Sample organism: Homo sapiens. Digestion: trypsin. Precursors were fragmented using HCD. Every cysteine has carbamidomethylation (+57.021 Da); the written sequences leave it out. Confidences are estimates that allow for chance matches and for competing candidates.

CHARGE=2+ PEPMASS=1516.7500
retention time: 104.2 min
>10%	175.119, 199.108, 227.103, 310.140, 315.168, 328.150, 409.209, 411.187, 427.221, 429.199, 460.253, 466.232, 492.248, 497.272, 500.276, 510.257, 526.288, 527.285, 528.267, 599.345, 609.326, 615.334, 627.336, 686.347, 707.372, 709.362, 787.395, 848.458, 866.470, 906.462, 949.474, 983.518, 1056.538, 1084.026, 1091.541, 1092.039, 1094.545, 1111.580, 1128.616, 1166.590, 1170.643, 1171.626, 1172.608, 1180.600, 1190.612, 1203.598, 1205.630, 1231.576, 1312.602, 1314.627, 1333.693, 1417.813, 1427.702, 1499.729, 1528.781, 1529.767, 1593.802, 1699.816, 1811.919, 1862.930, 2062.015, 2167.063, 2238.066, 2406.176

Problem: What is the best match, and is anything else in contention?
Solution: TPETVVPAAPELQPSTSTDQPVTPEPTSR
Certainty: firm, 99%
Competing matches: none

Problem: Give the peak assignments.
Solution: 175.119 -> y1, 460.253 -> y4, 686.347 -> y6, 787.395 -> y7, 983.518 -> y9, 1111.580 -> y10, 1699.816 -> y16, 2167.063 -> y20, 1084.026 -> y20 2+, 2238.066 -> y21, 2406.176 -> y23, 1203.598 -> y23 2+, 199.108 -> b2, 328.150 -> b3, 429.199 -> b4, 528.267 -> b5, 627.336 -> b6, 866.470 -> b9, 1205.630 -> b12, 1333.693 -> b13, 1094.545 -> y10-NH3, 310.140 -> b3-H2O, 411.187 -> b4-H2O, 510.257 -> b5-H2O, 609.326 -> b6-H2O, 848.458 -> b9-H2O, 500.276 -> a5, 599.345 -> a6, 227.103 -> int(PE), 427.221 -> int(PETV), 466.232 -> int(PAAPE), 526.288 -> int(PETVV)

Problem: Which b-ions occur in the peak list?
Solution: b2, b3, b4, b5, b6, b9, b12 and b13.

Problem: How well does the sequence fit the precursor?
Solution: The deviation from the calculated m/z of 1516.7566 is -4.3 ppm.